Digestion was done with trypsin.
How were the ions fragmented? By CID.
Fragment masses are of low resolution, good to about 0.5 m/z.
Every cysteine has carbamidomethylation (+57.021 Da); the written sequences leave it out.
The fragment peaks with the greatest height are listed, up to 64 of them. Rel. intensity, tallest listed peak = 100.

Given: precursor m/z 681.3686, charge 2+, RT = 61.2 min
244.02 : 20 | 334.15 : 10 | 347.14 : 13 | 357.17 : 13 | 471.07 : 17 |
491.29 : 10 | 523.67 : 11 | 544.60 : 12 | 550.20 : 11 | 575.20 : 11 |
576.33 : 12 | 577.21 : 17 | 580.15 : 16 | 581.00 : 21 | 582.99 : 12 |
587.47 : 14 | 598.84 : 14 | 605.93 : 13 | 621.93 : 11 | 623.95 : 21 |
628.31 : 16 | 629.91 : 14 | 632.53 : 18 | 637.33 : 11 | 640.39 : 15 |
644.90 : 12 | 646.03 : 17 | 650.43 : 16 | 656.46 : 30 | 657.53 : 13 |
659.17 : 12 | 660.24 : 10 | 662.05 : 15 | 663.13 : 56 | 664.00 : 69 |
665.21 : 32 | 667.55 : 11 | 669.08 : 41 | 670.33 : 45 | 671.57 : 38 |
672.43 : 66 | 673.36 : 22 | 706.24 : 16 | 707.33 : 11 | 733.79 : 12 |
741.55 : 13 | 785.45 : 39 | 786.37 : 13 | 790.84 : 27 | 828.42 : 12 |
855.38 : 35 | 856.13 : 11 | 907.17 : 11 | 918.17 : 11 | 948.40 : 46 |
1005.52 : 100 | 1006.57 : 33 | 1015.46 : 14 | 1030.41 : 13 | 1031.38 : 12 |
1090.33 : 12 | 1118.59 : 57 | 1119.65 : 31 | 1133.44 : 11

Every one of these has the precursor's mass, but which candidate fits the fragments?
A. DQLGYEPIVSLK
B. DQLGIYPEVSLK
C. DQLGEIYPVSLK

Result: A, DQLGYEPIVSLK. Matched fragment ions of the b and y series: 12 for A, 10 for B and 10 for C.

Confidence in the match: confident
Fragment matches: 244.02 (b2); 347.14 (y3); 357.17 (b3); 577.21 (b5); 623.95 (y11 2+); 656.46 (y6); 657.53 (y6 isotope); 672.43 (precursor-H2O 2+); 706.24 (b6); 785.45 (y7); 786.37 (y7 isotope); 948.40 (y8); 1005.52 (y9); 1006.57 (y9 isotope); 1015.46 (b9); 1118.59 (y10); 1119.65 (y10 isotope)